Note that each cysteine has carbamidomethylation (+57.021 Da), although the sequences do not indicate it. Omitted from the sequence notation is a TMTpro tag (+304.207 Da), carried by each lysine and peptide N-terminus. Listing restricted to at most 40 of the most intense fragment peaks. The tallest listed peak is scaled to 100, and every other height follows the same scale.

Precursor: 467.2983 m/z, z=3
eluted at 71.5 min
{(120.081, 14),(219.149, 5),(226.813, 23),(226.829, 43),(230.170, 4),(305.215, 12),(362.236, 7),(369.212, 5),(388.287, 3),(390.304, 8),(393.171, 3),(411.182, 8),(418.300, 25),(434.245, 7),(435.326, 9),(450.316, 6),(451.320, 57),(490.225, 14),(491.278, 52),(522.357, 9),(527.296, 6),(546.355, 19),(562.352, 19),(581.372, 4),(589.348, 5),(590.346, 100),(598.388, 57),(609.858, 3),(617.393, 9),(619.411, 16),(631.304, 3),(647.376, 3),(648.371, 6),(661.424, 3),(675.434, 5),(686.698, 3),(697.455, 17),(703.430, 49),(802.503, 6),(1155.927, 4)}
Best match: GEVIVFK (confidence 0.98)
PTMs: only the fixed ones
Explained intensity: 61%
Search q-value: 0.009
Organism: Bdellovibrio bacteriovorus
Residues whose order the peaks leave open: none
Labelled peaks:
120.081 imm(F)
305.215 whole tag
362.236 b1
451.320 y1
491.278 b2
562.352 a3
590.346 b3
598.388 y2
675.434 a4
697.455 y3
703.430 b4
802.503 b5

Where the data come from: The sample was prepared from Bdellovibrio bacteriovorus HD100. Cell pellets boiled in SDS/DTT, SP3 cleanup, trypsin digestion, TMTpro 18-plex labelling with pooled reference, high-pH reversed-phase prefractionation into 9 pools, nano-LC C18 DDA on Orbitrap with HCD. Conditions of this sample: strain: HD100 and K-12 MG1655; material: cell pellet; genotype: wild type; medium: Ca/HEPES buffer. Digest: trypsin. Run on Orbitrap Fusion Lumos.